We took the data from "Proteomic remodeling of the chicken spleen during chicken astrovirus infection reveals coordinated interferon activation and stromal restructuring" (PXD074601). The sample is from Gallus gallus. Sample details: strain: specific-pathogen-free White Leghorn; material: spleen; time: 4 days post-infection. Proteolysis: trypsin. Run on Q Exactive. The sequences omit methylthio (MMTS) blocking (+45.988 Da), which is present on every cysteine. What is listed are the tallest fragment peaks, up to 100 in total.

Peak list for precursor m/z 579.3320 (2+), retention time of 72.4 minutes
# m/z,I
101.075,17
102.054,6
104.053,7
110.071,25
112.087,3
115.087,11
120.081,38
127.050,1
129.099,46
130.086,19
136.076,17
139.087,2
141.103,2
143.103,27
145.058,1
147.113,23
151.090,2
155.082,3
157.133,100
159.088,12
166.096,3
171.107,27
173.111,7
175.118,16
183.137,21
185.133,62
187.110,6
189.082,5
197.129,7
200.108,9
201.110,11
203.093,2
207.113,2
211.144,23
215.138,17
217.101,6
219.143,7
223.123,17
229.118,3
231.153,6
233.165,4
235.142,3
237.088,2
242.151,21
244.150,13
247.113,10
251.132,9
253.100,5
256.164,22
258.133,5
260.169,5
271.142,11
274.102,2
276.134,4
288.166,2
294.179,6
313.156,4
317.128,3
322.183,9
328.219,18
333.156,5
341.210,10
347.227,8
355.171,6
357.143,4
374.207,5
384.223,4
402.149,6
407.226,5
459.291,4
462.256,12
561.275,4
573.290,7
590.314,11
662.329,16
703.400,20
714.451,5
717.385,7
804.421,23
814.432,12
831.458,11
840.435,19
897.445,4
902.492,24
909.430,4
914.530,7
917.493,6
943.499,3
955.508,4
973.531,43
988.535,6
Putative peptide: AIAAQLQDSLK
Confidence in the match: secure, 99%
Modifications: none
Molecular formula: C50H88N14O17
Precursor mass error: +3.7 ppm
Cleavages seen: 8 of 10
From protein: Vinculin (VCL, P12003)
Position in protein: 571-581
Measured neutral mass: 1156.649 Da
Stretches of unproven order: A1-I2, S9-L10
Explained peaks:
157.13	a2
973.53	y9
902.49	y8
147.11	y1
256.16	b3
703.40	y6
130.09	y1-NH3
814.43	y7-NH3
462.26	y4
271.14	int AAQ
831.46	y7
590.31	y5
347.23	y3
573.29	y5-NH3
407.23	y7-H2O^2
384.22	int IAAQ